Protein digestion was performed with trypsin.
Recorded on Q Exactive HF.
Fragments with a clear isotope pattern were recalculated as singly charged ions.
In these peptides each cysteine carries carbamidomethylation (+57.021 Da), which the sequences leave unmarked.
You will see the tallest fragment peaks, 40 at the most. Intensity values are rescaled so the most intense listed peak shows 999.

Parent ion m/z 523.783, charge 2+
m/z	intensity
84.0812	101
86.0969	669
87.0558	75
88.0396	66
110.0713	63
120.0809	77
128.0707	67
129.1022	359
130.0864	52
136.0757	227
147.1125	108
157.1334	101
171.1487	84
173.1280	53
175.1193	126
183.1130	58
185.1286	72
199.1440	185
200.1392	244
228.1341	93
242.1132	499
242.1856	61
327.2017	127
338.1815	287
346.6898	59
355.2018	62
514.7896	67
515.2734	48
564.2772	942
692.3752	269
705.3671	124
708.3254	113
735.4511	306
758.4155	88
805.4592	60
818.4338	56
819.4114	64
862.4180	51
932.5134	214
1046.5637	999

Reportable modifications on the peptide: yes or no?
Reportable modification: yes; formylation on the N-terminus.

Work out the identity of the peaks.
- y1 +R, 175.12
- y2 +Y, 338.18
- y4 +PE, 564.28
- y5 +K, 692.38
- y5(2+), 346.69
- y6 +L, 805.46
- b1 +(+27.99)-V, 128.07
- b2 +N, 242.11
- b3 +L, 355.20
- a3, 327.20
- parent-NH3(2+), 515.27
- parent, 1046.56
- int NL-CO, 200.14
- int NL, 228.13
- int LK, 242.19
- Imm-K-NH3, 84.08
- Imm-L/I, 86.10
- Imm-N, 87.06
- Imm-Y, 136.08

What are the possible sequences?
(+27.99)-VNLKPEYR
Est. probability: 0.85

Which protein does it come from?
Proline-rich cell wall protein-like (At5g53330, Q8LG11), residues 74 to 81 (shared; other genes: 2).

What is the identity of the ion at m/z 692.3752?
Ion y5 is the peak at m/z 692.3752: the last 5 residues (KPEYR), charge 1+.